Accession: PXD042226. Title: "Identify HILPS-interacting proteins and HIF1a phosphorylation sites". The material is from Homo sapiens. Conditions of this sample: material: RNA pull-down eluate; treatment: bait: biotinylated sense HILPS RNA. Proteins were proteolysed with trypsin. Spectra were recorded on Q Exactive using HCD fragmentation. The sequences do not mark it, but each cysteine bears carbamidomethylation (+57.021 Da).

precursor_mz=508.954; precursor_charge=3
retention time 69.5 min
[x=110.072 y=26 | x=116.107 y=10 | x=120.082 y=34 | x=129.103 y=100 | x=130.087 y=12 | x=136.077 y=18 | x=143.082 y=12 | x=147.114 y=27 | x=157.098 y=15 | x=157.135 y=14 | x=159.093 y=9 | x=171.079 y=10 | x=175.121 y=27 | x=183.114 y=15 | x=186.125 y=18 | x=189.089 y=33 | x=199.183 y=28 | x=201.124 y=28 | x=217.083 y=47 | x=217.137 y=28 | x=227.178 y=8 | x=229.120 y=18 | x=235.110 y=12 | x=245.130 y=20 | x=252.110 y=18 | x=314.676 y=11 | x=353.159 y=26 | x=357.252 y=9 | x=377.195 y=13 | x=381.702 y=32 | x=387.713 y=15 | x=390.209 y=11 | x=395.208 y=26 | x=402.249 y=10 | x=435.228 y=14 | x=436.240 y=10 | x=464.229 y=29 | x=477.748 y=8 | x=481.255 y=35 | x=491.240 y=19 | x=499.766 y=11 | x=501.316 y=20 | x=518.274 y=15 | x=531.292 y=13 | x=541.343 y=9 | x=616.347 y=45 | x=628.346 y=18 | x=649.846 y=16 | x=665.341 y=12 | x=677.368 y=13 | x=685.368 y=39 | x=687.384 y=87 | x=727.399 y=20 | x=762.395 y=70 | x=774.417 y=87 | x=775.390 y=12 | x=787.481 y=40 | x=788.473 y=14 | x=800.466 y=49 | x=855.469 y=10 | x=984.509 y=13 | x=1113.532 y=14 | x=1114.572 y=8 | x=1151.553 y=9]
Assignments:
  175.121 y1
  199.183 a2
  227.178 b2
  314.676 y5++
  402.249 y3
  531.292 y4
  541.343 b5
  628.346 y5
  649.846 y12++
  685.368 y6
  727.399 b7
  855.469 y8
  984.509 y9
Top candidate: IIGKEEGIGPENLR
Assignment confidence: confident, 99%
Modifications: none
Molecular formula: C66H113N19O22
Calculated mass: 1523.8308 Da
Bonds covered: 9 of 13
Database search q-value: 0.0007
Protein match: Acetyl-CoA carboxylase 1 (ACACA, Q13085)
Location: 1785-1798
Protein's organism: Homo sapiens
Neutral mass: 1523.840 Da
Termini: one end was not made by the enzyme